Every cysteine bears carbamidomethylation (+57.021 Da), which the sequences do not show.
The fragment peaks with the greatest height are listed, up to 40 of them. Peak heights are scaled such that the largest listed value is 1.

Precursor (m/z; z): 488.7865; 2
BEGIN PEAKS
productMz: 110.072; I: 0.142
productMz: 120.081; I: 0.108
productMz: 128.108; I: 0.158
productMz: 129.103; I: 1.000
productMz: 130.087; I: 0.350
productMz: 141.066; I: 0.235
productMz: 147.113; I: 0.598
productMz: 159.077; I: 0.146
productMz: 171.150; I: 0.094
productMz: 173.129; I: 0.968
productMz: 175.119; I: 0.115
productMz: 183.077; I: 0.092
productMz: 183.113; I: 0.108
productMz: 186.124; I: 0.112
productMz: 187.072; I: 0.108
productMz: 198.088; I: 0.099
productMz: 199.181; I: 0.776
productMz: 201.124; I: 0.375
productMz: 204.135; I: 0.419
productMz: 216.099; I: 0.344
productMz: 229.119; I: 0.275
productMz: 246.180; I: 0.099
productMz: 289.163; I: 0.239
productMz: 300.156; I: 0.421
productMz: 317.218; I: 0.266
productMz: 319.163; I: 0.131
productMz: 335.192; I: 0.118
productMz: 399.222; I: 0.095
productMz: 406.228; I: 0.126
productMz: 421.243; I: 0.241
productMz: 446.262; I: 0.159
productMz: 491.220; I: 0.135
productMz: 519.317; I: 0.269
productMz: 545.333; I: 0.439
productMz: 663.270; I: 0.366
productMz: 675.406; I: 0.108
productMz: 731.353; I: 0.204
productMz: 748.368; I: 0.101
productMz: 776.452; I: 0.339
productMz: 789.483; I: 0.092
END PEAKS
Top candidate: VTTGVLASTK (confident, 99%)
Mods: none
Share of listed intensity explained: 41%
Backbone bonds with an ion: 6 of 9
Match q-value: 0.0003
From protein: ATP-binding cassette sub-family F member 2 (NCU08920, Q1K670)
Taxon: Neurospora crassa
Precursor neutral mass: 975.558 Da
Order taken from the database: V1-T2, G4-V5, S8-T9
Fragment matches: 129.103 is y1-H2O; 130.087 is y1-NH3; 147.113 is y1; 173.129 is a2; 183.113 is b2-H2O; 201.124 is b2; 335.192 is y3; 406.228 is y4; 519.317 is y5; 675.406 is y7; 776.452 is y8

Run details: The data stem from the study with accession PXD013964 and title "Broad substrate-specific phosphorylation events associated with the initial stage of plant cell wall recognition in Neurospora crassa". The sample originates from Neurospora crassa. Experimental condition: strain: FGSC 2489; genotype: wild type; medium: Vogel's salts, pre-grown on 2% sucrose; treatment: D-xylose; dose: 2 mM; time: 2 minute. Peptides were generated by digestion with trypsin. MS instrument: Q Exactive.